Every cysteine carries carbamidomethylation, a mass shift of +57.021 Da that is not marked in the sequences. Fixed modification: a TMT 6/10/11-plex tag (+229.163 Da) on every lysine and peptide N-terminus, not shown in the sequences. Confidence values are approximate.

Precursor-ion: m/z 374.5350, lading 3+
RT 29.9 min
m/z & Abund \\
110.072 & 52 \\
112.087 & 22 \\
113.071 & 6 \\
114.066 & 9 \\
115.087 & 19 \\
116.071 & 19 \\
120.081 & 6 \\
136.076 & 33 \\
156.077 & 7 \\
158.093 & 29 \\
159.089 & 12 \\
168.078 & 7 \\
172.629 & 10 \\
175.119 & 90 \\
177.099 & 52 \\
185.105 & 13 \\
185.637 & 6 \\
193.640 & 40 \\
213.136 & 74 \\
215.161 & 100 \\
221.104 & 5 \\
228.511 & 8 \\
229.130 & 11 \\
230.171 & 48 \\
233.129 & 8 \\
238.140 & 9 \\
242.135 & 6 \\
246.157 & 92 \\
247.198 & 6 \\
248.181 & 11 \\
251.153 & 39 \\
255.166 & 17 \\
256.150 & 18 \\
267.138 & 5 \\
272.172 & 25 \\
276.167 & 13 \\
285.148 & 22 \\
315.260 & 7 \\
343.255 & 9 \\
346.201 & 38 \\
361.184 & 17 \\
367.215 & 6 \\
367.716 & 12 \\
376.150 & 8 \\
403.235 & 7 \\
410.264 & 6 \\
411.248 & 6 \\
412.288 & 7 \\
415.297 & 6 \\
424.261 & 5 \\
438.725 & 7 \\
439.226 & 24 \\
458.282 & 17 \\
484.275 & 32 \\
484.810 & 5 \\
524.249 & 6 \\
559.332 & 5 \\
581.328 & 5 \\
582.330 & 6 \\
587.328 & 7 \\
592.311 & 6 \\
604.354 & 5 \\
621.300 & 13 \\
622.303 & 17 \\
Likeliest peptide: RDPYDAR
Confidence: 99%
Not ruled out: none
Modifications: only the fixed ones; Elemental formula: C45[13C]4H77N14[15N]O15; Theoretical neutral mass: 1120.5828 Da; Error: +0.3 ppm; Share of listed intensity explained: 40%; Backbone bonds with an ion: 6 of 6; Source protein: Acyl-CoA desaturase 1 (OLE1, P21147); Protein's organism: Saccharomyces cerevisiae; Precursor neutral mass: 1120.583 Da; Peptide ends: one end was not made by the enzyme
Labelled peaks: 112.09 is imm. R-NH3, 136.08 is imm. Y, 158.09 is y1-NH3, 175.12 is y1, 193.64 is b1 2+, 229.13 is y2-NH3, 230.17 is intact tag, 246.16 is y2, 251.15 is b2 2+, 361.18 is y3, 376.15 is internal-DPY, 438.73 is b5 2+, 484.28 is b2-NH3, 524.25 is y4, 581.33 is b3-NH3, 621.30 is y5

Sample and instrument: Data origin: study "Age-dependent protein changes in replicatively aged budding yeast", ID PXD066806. The sample was sourced from Saccharomyces cerevisiae. The study asks which nuclear proteins change in abundance in the earliest stages of replicative aging in budding yeast. Nuclei from young daughter cells (about 0-2 generations) and moderately aged mother cells (about 6-7 generations) from mini-chemostat aging devices were compared by TMT proteomics, with 5 biological replicates per group multiplexed together. The sample: strain: BY4743 (diploid); material: isolated nuclei. Protease for the digest: trypsin. Instrument used: Q Exactive.